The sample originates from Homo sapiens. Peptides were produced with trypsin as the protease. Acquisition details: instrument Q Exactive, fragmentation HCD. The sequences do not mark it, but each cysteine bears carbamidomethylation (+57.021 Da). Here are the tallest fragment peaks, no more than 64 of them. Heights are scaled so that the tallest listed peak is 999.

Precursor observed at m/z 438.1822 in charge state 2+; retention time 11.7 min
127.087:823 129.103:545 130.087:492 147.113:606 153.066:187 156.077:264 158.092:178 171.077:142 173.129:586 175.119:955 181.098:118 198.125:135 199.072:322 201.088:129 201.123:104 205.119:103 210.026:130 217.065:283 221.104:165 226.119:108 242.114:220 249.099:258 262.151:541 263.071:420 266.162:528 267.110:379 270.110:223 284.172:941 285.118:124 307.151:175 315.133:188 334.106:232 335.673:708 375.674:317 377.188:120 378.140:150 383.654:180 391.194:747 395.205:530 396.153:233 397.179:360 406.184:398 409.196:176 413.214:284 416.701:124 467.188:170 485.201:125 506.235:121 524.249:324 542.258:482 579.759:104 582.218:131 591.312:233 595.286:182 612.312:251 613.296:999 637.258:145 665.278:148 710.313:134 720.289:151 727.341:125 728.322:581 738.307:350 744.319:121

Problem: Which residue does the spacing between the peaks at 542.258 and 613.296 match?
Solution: The gap amounts to 71.038; the matching residue is alanine (A) at residue mass 71.037.

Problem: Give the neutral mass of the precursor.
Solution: That works out to 874.350 Da: (m/z − 1.00728) × 2.

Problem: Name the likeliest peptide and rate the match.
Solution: M[Oxidation]DAQ[Deamidated]EHK
Posterior probability: 99%

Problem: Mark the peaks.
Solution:
y(1) +K: 147.113
y(2) +H: 284.172
y(3) +E: 413.214
y(4) +Q[Deamidated]: 542.258
y(5) +A: 613.296
y(5)++: 307.151
y(6) +D: 728.322
b(2) +M[Oxidation]D: 263.071
b(3) +A: 334.106
y(1)-H2O: 129.103
y(1)-NH3: 130.087
y(2)-H2O: 266.162
y(3)-H2O: 395.205
y(4)-H2O: 524.249
y(5)-H2O: 595.286
y(6)-H2O: 710.313
b(2)-CH4SO: 199.072
b(3)-CH4SO: 270.110
p-CH4SO++: 406.184
internal-Q[Deamidated]EH-H2O: 378.140
internal-Q[Deamidated]EH: 396.153
internal-AQ[Deamidated]EH: 467.188

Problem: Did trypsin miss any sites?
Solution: No missed cleavages.

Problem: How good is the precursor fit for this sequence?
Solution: The expected m/z is 438.1818, making the error +0.9 ppm.

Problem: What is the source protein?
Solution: Beta-crystallin B1 (CRYBB1, P53674), residues 144 to 150.

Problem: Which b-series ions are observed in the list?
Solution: b2 and b3.